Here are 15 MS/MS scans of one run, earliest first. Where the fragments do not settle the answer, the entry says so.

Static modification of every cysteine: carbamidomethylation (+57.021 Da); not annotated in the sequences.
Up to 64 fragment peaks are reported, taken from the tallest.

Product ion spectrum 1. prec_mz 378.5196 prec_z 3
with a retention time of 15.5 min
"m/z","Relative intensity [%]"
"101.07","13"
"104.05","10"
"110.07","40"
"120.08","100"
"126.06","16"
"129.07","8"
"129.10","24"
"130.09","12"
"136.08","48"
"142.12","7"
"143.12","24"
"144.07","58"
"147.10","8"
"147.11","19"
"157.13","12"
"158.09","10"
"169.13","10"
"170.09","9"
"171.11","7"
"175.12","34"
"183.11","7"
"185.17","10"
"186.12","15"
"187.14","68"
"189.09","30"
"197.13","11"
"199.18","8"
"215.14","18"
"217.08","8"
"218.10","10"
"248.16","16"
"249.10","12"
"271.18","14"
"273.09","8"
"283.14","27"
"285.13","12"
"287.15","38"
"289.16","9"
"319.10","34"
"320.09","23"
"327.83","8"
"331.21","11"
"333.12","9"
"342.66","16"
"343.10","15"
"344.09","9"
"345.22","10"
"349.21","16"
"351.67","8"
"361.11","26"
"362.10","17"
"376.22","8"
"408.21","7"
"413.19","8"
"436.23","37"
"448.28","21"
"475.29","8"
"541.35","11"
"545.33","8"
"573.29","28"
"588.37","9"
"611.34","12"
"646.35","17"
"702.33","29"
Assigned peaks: 110.07 = imm H, 120.08 = imm F, 158.09 = y1-NH3, 175.12 = y1, 189.09 = a2, 217.08 = b2, 287.15 = y4^2+, 289.16 = y2, 342.66 = y5-H2O^2+, 351.67 = y5^2+, 408.21 = y6^2+, 436.23 = y3, 573.29 = y4, 702.33 = y5
Peptide: DTTIEHFNR isolated at M+1, probability 0.99
Chemical formula: C48H73N15O17
Calculated mass: 1131.5309 Da
Order taken from the database: D1-T2

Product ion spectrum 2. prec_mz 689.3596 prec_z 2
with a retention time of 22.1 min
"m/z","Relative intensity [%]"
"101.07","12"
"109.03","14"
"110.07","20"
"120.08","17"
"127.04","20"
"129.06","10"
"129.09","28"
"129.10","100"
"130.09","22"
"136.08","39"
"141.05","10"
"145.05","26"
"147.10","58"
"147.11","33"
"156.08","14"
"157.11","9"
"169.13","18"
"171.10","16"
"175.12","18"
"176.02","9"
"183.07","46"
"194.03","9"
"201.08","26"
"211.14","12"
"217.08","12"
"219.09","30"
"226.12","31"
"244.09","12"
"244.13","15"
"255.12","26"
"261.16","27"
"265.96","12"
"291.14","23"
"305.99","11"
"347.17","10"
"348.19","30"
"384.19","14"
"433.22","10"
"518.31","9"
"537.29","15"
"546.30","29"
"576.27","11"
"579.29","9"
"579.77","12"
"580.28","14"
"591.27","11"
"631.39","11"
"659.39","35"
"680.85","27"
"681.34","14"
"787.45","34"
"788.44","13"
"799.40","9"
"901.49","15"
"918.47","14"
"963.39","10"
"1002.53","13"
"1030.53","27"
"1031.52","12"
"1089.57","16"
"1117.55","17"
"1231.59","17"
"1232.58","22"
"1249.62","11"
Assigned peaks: 101.07 = imm Q, 120.08 = imm F, 129.10 = y1-H2O, 130.09 = y1-NH3, 147.11 = y1, 244.13 = y2-NH3, 261.16 = y2, 348.19 = y3, 433.22 = b3, 518.31 = a4, 546.30 = b4, 591.27 = y5, 631.39 = a5, 659.39 = b5, 680.85 = precursor-NH3^2+, 787.45 = b6, 901.49 = b7, 1030.53 = b8
Peptide: REFLLQNESNK, probability 0.99
Chemical formula: C59H96N18O20
Calculated mass: 1376.7048 Da
Protein: Trichohyalin-plectin-homology domain-containing protein (CHLRE_02g073500v5, A0A2K3DZY8)
Residues: 281-291
Order taken from the database: R1-F3

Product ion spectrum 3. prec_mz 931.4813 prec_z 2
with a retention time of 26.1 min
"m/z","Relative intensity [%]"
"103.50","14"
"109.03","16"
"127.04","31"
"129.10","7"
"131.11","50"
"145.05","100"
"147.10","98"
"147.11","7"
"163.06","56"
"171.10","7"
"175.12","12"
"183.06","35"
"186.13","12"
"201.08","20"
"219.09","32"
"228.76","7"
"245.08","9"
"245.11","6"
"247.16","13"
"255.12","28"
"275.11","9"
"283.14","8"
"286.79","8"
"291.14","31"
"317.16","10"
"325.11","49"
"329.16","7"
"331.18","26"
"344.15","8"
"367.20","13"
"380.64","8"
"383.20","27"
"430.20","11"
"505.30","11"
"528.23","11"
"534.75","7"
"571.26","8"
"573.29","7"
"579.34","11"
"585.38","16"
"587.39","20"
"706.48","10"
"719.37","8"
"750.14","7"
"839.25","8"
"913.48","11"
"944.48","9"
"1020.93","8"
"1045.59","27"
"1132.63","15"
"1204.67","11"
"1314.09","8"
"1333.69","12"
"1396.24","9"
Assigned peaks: 175.12 = y1, 186.13 = b2, 283.14 = b3-H2O, 430.20 = b4, 579.34 = y5, 1045.59 = y11, 1132.63 = y12
Peptide: GKDEVEASPGVAAAPHAVR isolated at M+1, probability 0.85
Chemical formula: C79H129N25O27
Calculated mass: 1859.9490 Da
Protein: Uncharacterized protein (CHLRE_01g025400v5, A0A2K3E6E5)
Residues: 3230-3248
Order taken from the database: G1-K2, D3-E4, V5-A7, P9-A14, P15-V18

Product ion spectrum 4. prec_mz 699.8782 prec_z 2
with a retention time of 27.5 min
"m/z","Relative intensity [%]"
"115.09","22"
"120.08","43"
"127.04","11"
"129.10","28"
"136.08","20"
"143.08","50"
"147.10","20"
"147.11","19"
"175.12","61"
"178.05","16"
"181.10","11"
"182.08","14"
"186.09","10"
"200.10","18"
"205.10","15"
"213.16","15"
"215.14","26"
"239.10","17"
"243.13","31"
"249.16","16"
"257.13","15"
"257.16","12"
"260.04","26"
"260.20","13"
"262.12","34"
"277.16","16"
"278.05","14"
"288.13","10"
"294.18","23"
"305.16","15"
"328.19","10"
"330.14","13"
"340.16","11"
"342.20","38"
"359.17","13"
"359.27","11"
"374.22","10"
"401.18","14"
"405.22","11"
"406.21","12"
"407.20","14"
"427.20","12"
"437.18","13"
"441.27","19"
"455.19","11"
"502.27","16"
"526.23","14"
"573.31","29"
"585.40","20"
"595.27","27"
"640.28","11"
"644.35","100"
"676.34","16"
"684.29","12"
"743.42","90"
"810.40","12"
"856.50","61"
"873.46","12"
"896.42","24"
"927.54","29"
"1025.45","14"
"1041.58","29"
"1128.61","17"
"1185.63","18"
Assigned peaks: 115.09 = a2, 143.08 = b2, 175.12 = y1, 186.09 = internal NA, 200.10 = internal AQ, 213.16 = internal LV, 257.13 = internal QQ, 330.14 = internal AGSN, 340.16 = b5-H2O, 374.22 = y3, 455.19 = b6-NH3, 502.27 = y4, 526.23 = b7-NH3, 573.31 = y5, 644.35 = y6, 743.42 = y7, 856.50 = y8, 927.54 = y9, 1041.58 = y10, 1128.61 = y11, 1185.63 = y12
Peptide: AAAGSNALVAAQQAR, probability 0.99
Chemical formula: C57H99N21O20
Calculated mass: 1397.7375 Da
Order taken from the database: Q13-A14

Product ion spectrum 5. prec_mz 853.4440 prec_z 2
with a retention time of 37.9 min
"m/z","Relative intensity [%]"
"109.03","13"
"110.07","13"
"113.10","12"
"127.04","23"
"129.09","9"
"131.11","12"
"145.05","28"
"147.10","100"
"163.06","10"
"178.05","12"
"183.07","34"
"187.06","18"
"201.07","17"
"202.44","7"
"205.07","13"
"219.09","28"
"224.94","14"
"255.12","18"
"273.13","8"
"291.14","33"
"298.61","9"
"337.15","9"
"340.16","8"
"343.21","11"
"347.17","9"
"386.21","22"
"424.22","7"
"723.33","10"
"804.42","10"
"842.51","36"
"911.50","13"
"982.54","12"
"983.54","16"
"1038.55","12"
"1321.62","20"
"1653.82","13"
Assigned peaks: 110.07 = imm H, 343.21 = y3, 723.33 = b7, 911.50 = y11, 982.54 = y12, 983.54 = y12 iso1
Peptide: SDLQAAHAGGGAAALAPAR isolated at M+1, probability 0.60

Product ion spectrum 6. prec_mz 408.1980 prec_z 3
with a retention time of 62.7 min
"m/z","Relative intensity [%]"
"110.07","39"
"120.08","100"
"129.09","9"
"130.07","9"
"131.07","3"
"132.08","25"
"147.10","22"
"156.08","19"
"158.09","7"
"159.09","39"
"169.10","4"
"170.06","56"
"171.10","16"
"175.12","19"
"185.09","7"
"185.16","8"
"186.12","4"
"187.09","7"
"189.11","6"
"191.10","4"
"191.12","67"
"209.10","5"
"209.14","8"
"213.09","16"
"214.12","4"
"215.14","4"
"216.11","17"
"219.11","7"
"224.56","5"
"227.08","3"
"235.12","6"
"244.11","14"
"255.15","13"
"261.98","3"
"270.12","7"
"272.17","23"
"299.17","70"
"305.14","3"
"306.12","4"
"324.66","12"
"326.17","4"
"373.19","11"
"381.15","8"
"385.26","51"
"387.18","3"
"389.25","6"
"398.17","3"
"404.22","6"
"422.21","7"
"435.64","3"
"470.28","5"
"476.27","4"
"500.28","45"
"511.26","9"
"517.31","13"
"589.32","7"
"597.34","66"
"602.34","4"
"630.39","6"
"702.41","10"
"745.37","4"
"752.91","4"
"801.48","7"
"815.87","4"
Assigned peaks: 110.07 = imm H, 120.08 = imm F, 156.08 = y1, 159.09 = imm W, 216.11 = a2, 244.11 = b2, 270.12 = y3, 299.17 = internal IQG, 324.66 = y6^2+, 373.19 = y7^2+, 381.15 = y4-NH3, 398.17 = y4, 511.26 = y5, 745.37 = y7
Peptide: WGSFPHIQGGH, probability 0.95
Chemical formula: C57H75N17O14
Calculated mass: 1221.5679 Da
Protein: EF-hand domain-containing protein (CHLRE_16g652400v5, A0A2K3CSY2)
Residues: 1684-1694
Order taken from the database: W1-G2, S3-F4

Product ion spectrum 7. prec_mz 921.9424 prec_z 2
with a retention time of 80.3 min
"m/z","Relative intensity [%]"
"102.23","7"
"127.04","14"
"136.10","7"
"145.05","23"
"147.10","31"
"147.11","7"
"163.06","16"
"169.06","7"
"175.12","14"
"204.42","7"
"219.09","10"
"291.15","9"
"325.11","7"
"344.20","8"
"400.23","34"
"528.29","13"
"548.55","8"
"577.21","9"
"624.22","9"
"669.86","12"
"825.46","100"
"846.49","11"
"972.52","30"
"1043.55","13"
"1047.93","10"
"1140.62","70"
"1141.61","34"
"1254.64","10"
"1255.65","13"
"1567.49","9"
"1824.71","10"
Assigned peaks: 175.12 = y1, 400.23 = y4, 528.29 = y5, 825.46 = y8, 972.52 = y9, 1043.55 = y10, 1140.62 = y11, 1254.64 = y12, 1255.65 = y12 iso1
Peptide: AGN(deam)GSSNNPAFPSLQPGAR, probability 0.65; AGNGSSNN(deam)PAFPSLQPGAR, probability 0.15; AGNGSSN(deam)NPAFPSLQPGAR, probability 0.10
Protein: Heterokaryon incompatibility domain-containing protein (CHLRE_05g245500v5, A0A2K3DS71)
Residues: 30-48

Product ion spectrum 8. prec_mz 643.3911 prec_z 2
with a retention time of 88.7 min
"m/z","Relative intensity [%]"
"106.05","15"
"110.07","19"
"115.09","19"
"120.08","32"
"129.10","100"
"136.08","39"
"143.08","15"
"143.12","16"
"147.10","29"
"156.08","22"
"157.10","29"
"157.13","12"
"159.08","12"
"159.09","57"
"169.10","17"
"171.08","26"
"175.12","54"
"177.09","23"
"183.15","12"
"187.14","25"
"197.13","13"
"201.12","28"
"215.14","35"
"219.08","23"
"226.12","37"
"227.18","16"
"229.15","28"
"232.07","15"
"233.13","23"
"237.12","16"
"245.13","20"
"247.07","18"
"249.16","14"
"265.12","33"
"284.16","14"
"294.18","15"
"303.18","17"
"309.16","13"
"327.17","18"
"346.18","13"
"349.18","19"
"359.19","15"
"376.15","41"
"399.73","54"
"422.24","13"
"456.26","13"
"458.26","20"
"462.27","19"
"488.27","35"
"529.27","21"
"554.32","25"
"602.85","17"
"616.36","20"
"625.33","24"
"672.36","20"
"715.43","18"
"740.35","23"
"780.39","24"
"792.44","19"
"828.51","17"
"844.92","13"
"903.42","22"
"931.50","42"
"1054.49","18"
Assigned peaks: 106.05 = y1, 129.10 = a2, 157.10 = b2, 159.08 = y2-H2O, 177.09 = y2, 226.12 = b3-H2O, 327.17 = b4-H2O, 359.19 = internal GSTL, 458.26 = b5, 488.27 = y5, 616.36 = y6, 715.43 = y7, 828.51 = y8
Peptide: VGSTLIVKPTIAS, probability 0.99
Chemical formula: C58H104N14O18
Calculated mass: 1284.7653 Da
Order taken from the database: V1-G2, S3-L5, P9-I11

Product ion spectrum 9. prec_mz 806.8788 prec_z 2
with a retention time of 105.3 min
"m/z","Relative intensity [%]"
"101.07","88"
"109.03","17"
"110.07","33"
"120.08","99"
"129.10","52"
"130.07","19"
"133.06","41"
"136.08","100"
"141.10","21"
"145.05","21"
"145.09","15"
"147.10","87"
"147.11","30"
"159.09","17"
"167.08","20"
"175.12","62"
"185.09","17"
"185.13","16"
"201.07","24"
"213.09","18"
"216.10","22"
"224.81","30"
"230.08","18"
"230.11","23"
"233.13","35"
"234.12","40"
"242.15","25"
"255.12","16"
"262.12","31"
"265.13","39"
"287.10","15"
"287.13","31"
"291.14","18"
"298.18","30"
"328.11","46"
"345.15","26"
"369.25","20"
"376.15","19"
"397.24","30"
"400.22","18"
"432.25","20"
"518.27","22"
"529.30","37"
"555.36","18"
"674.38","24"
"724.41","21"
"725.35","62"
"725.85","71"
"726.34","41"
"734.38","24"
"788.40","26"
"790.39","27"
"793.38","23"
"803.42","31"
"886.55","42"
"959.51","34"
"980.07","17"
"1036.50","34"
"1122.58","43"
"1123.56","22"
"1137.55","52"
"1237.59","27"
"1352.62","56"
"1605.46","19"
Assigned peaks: 136.08 = imm Y, 175.12 = y1, 233.13 = a2, 328.11 = internal PN(deam)D, 376.15 = b3, 432.25 = y4, 674.38 = y6, 725.35 = y13^2+, 725.85 = y13^2+ iso1, 803.42 = y7, 959.51 = y9, 1122.58 = y10, 1237.59 = y11, 1352.62 = y12
Peptide: YPN(deam)DYGVELEVSAR, probability 0.99
Chemical formula: C71H105N17O26
Calculated mass: 1611.7417 Da
Protein: Uncharacterized protein (CHLRE_13g564400v5, A8HRH3)
Residues: 243-256
Order taken from the database: G6-V7, L9-E10, V11-A13

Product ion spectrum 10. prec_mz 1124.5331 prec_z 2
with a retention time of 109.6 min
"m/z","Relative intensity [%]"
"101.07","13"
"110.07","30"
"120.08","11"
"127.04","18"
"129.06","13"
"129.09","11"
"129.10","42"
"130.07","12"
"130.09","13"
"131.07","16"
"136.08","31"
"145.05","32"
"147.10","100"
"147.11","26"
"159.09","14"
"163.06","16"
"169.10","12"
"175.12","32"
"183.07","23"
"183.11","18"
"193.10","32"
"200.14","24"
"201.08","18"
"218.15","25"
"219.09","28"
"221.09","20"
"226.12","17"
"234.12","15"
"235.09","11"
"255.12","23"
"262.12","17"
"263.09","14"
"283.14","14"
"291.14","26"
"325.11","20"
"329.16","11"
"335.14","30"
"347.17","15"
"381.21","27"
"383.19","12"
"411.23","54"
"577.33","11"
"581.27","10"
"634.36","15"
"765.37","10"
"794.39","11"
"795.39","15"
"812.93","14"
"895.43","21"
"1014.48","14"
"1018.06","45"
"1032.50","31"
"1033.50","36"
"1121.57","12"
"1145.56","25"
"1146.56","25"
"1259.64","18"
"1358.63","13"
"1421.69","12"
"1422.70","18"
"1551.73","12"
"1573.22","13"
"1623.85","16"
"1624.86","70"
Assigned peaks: 110.07 = imm H, 120.08 = imm F, 129.10 = y1-H2O, 130.09 = y1-NH3, 136.08 = imm Y, 147.11 = y1, 193.10 = a2, 200.14 = y2-H2O, 218.15 = y2, 221.09 = b2, 335.14 = b3, 381.21 = y3, 577.33 = y5, 634.36 = y6, 794.39 = y7, 795.39 = y7 iso1, 895.43 = y8, 1014.48 = y9-H2O, 1032.50 = y9, 1033.50 = y9 iso1
Peptide: GYNFNTEYIIHTCGPVYAK isolated at M+1, probability 0.98
Chemical formula: C103H147N25O30S
Calculated mass: 2246.0466 Da
Protein: Macro domain-containing protein (CHLRE_16g658700v5, A0A2K3CTD4)
Residues: 100-118
Order taken from the database: G1-Y2, F4-I10, P15-V16

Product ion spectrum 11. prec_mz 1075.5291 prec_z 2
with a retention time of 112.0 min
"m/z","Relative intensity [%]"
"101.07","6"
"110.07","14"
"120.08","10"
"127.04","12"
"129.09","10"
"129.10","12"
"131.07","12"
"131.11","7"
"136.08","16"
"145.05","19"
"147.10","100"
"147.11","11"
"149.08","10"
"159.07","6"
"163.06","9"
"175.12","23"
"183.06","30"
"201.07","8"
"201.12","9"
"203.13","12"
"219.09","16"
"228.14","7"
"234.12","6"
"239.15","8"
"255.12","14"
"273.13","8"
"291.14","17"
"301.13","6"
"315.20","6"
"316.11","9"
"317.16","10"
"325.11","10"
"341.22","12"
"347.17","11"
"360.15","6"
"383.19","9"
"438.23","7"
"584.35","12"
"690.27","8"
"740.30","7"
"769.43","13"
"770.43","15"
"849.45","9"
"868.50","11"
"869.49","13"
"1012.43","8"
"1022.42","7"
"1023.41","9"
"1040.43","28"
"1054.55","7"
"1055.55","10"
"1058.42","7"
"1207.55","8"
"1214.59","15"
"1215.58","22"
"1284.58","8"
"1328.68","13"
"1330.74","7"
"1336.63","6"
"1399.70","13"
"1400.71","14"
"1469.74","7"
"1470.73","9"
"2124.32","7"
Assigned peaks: 101.07 = imm Q, 136.08 = imm Y, 175.12 = y1, 201.12 = b2, 584.35 = y5, 769.43 = y8, 770.43 = y8 iso1, 868.50 = y9, 1054.55 = y11, 1055.55 = y11 iso1, 1214.59 = y12, 1215.58 = y12 iso1, 1469.74 = y15
Peptide: LSYDEAAALCADVGGAPAQLR isolated at M+2, probability 0.90
Chemical formula: C91H146N26O32S
Calculated mass: 2147.0317 Da
Protein: C-type lectin domain-containing protein (CHLRE_35g759247v5, A0A2K3CMW7)
Residues: 1174-1194
Order taken from the database: L1-S2, Y3-A6, A7-L9, A11-D12, G14-A16, P17-L20

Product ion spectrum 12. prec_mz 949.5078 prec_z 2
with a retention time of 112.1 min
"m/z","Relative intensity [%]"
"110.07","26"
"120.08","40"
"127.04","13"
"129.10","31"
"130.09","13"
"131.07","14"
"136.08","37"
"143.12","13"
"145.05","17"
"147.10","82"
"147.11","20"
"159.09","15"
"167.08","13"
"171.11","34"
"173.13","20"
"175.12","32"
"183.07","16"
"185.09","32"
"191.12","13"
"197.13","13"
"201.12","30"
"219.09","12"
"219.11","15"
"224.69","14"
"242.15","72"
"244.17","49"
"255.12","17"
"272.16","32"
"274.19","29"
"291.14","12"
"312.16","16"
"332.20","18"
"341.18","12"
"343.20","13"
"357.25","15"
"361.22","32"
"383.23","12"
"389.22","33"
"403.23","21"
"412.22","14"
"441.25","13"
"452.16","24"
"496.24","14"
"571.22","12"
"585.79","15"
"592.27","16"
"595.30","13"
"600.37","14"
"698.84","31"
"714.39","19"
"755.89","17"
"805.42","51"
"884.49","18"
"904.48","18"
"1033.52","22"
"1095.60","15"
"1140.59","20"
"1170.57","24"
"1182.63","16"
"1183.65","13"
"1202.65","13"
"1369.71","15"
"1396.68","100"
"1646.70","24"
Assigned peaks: 129.10 = y1-H2O, 130.09 = y1-NH3, 147.11 = y1, 173.13 = a2, 201.12 = b2, 244.17 = y2, 272.16 = b3, 343.20 = b4, 357.25 = y3, 412.22 = b5-H2O, 600.37 = y6
Peptide: SLAASVDASGGGGGPLSGVLPK isolated at M+1, probability 0.90
Chemical formula: C81H137N23O29
Calculated mass: 1895.9953 Da
Protein: Uncharacterized protein (CHLRE_17g714400v5, A0A2K3CPV3)
Residues: 162-183
Order taken from the database: S1-L2, S5-L16, S17-V19

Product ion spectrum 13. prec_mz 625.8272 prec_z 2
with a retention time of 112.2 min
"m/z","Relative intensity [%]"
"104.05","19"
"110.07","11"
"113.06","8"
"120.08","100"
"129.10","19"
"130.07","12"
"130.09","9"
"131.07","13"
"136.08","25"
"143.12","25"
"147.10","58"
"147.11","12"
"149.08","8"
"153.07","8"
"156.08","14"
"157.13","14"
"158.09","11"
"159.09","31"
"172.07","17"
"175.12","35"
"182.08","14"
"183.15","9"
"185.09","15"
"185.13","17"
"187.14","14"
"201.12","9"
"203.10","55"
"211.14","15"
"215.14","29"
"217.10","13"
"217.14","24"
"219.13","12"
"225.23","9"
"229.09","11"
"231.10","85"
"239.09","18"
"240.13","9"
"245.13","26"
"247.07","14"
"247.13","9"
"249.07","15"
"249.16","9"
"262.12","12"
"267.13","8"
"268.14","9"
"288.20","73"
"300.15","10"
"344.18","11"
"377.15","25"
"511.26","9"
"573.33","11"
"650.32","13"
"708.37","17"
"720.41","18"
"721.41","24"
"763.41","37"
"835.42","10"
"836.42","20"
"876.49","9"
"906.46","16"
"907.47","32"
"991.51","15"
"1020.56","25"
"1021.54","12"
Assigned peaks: 120.08 = imm F, 158.09 = y1-NH3, 175.12 = y1, 203.10 = a2, 231.10 = b2, 288.20 = y2, 300.15 = internal IAD, 344.18 = b3, 573.33 = y5, 720.41 = y6, 835.42 = y7, 836.42 = y7 iso1, 906.46 = y8, 907.47 = y8 iso1
Peptide: TEIADFGIDLR isolated at M+1, probability 0.99
Chemical formula: C55H88N14O19
Calculated mass: 1248.6350 Da
Protein: Uncharacterized protein (CHLRE_11g468900v5, A0A2K3D867)
Residues: 37-47
Order taken from the database: T1-E2, G7-D9

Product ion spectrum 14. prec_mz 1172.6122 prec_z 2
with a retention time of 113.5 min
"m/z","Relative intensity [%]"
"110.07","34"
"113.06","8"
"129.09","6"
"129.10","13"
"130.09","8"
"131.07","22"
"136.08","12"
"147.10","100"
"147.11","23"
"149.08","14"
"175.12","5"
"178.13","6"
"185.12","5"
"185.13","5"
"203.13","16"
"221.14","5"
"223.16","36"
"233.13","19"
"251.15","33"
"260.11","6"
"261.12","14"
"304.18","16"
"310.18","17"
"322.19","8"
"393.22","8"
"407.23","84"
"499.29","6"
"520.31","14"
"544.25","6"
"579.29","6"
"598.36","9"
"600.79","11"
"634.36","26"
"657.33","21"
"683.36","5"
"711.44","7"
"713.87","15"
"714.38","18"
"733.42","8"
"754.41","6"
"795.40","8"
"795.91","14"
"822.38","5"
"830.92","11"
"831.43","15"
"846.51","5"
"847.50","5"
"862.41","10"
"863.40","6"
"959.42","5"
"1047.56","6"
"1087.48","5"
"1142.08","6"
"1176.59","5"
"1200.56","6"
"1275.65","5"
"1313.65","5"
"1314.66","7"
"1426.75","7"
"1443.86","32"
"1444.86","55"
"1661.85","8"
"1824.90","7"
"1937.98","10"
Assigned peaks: 110.07 = imm H, 129.10 = y1-H2O, 130.09 = y1-NH3, 136.08 = imm Y, 147.11 = y1, 185.13 = internal IA, 223.16 = a2, 233.13 = internal PY-CO, 251.15 = b2, 261.12 = internal PY, 304.18 = b3-H2O, 310.18 = y2, 322.19 = b3, 393.22 = b4, 407.23 = y3, 520.31 = y4, 544.25 = b10^2+, 579.29 = b6, 600.79 = b11^2+, 657.33 = b12^2+, 713.87 = b13^2+, 714.38 = b13^2+ iso1, 754.41 = y6, 795.40 = b14^2+, 795.91 = b14^2+ iso1, 822.38 = b8, 830.92 = b15^2+, 831.43 = b15^2+ iso1, 959.42 = b9, 1087.48 = b10, 1200.56 = b11, 1313.65 = b12, 1314.66 = b12 iso1, 1426.75 = b13
Peptide: HIAAADENHQLLLYAYLPYK isolated at M+1, probability 0.85
Chemical formula: C110H163N27O30
Calculated mass: 2342.2059 Da
Order taken from the database: H1-I2, A5-D6, E7-N8

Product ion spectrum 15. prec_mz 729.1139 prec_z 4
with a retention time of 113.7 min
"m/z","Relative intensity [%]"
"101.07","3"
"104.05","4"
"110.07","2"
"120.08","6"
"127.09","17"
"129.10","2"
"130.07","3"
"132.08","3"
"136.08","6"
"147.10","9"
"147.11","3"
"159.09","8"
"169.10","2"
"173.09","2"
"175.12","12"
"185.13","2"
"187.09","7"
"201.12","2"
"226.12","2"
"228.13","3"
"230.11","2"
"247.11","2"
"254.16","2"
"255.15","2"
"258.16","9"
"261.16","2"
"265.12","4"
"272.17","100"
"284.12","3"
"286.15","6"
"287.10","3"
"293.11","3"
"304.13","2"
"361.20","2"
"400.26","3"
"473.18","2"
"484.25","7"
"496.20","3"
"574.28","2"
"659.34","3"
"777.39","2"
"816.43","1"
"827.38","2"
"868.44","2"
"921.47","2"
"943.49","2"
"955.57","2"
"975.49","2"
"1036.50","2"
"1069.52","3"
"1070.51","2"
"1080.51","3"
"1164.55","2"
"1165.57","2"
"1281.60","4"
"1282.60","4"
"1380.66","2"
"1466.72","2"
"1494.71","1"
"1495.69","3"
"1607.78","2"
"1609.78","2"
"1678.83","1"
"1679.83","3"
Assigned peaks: 104.05 = imm M, 110.07 = imm H, 120.08 = imm F, 159.09 = imm W, 169.10 = internal PA, 175.12 = y1, 185.13 = internal LA, 228.13 = internal LN, 254.16 = y2-H2O, 255.15 = y2-NH3, 258.16 = a2, 261.16 = internal FL, 272.17 = y2, 284.12 = internal PAD, 286.15 = b2, 287.10 = internal GND, 473.18 = internal WGND, 484.25 = y4, 496.20 = internal PADPD, 975.49 = y18^2+, 1080.51 = y10-H2O
Peptide: VWGNDMFLALNVSNPRPPHPADPDPR isolated at M+1, probability 0.60

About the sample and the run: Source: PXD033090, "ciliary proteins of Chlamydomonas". Sample from Chlamydomonas reinhardtii. The study asks how different transition zone proteins control the protein composition of cilia in Chlamydomonas reinhardtii. Cilia were isolated from wild type and three transition zone mutants (tctn1, cep290, nphp4) and profiled by label-free proteomics. Experimental condition: strain: 21gr (CC-1690, mt+); genotype: wild type; material: cilia. Enzyme used for proteolysis: trypsin. The peptide ions were fragmented by HCD; the mass spectrometer was Q Exactive HF.